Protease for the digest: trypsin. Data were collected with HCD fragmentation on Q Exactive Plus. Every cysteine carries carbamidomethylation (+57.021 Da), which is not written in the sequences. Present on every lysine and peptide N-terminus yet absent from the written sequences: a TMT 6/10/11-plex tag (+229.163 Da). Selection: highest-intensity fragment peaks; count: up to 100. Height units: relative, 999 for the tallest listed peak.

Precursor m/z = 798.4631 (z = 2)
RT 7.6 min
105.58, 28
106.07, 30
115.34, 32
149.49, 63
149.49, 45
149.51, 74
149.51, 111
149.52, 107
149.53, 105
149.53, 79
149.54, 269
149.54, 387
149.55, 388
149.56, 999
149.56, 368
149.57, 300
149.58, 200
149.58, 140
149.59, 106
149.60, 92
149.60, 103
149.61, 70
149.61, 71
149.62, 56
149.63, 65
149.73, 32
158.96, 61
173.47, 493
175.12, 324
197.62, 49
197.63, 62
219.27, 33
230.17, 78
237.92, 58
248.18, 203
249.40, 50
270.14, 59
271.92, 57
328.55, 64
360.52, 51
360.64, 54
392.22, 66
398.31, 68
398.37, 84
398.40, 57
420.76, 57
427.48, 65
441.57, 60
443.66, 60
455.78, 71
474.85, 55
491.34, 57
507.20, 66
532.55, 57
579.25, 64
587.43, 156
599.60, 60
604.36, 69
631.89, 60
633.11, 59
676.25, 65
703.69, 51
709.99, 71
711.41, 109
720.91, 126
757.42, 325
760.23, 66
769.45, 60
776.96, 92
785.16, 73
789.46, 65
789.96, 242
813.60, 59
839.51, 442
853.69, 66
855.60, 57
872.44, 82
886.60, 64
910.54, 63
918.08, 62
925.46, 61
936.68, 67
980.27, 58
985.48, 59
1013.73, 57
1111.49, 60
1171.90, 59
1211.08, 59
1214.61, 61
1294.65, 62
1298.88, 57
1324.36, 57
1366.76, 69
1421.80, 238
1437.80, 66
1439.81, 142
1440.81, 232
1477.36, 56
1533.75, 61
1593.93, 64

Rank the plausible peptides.
KHDAPVTVDR [0.95]

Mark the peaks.
  175.12 y1
  230.17 tag ion
  587.43 b1
  604.36 b7++
  711.41 b9++
  757.42 y7
  789.46 parent-H2O++
  789.96 parent-NH3++
  839.51 b3
  872.44 y8
  910.54 b4
  1421.80 b9

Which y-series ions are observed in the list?
y1, y7 and y8.

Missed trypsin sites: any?
1 missed, following K1.

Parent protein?
tRNA pseudouridine(55) synthase (CTHT_0062270, G0SE35, Chaetomium thermophilum), residues 248 to 257.